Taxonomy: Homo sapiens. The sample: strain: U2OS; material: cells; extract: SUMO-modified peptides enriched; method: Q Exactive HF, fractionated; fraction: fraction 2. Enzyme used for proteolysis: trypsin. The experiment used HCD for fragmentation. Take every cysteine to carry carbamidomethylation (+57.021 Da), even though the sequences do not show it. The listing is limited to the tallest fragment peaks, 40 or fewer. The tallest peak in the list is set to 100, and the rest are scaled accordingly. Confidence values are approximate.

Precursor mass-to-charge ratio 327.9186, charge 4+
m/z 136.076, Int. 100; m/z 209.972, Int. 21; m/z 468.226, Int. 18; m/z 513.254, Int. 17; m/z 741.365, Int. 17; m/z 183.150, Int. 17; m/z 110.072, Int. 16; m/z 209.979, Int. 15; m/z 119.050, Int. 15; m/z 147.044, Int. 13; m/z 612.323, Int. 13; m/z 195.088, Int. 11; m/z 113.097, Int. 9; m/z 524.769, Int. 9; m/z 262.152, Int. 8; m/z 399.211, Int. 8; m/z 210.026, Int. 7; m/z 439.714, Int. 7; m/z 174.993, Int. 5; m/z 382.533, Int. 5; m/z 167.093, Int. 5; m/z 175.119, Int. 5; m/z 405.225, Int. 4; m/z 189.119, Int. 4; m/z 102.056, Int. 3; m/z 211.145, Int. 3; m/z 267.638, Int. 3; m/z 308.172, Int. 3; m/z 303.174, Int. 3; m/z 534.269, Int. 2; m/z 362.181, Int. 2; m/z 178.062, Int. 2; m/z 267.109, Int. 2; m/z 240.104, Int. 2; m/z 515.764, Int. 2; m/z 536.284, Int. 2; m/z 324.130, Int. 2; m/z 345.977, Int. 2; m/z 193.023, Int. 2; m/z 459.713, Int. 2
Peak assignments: 136.076 Imm-Y | 468.226 y8^2 | 513.254 y4 | 741.365 y6 | 183.150 int PL-CO | 110.072 Imm-H | 612.323 y5 | 195.088 int GH | 524.769 y9^2 | 262.152 y2 | 399.211 y3 | 439.714 y7^2 | 382.533 y10^3 | 167.093 int GH-CO | 175.119 y1 | 405.225 int PLGH | 102.056 Imm-E | 211.145 int PL | 308.172 int LGH | 534.269 int PLGHE | 362.181 y6-H2O^2 | 267.109 int HE | 515.764 y9-H2O^2 | 324.130 int GHE | 459.713 y8-NH3^2
Candidate: YPLGHEVNHSR
Chance of being right: 99%
PTMs: none
Calculated mass: 1307.6371 Da
Precursor mass error: +6.3 ppm
Cleavages seen: 10 of 10
Measured neutral mass: 1307.645 Da